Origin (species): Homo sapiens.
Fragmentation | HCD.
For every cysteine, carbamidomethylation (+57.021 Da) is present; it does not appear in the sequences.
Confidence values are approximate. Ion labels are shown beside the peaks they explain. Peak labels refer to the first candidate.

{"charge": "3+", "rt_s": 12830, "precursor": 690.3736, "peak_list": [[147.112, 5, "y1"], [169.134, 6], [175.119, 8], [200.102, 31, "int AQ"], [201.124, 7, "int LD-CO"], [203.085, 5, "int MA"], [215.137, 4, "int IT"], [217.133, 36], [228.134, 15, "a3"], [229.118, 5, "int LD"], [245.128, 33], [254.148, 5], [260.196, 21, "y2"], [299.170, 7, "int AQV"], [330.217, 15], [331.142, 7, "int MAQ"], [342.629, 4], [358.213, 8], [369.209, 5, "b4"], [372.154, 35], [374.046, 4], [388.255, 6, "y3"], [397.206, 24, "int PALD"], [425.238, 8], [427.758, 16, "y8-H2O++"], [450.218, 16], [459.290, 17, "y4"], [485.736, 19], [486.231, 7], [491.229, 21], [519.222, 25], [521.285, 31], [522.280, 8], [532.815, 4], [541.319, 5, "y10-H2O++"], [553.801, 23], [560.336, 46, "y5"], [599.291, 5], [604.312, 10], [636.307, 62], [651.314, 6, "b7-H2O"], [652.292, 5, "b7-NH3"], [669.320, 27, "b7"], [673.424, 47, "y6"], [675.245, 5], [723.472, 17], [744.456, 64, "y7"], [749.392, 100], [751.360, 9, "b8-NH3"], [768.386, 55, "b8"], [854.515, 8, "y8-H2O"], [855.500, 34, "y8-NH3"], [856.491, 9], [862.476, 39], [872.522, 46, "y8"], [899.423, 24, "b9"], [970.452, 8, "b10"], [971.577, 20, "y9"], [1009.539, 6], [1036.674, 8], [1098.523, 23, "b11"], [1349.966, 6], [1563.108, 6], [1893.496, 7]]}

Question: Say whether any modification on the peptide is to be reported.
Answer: Negative.

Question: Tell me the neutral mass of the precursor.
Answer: The calculation (m/z − 1.00728) × 3 returns 2068.099 Da.

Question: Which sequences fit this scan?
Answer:
- SPALDNAVMAQVQAITAQLK 99%

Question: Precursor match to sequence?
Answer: The theoretical value, m/z 690.3735, yields a relative error of +0.1 ppm.

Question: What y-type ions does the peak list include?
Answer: y1, y2, y3, y4, y5, y6, y7, y8 and y9.

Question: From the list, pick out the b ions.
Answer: b4, b7, b8, b9, b10 and b11.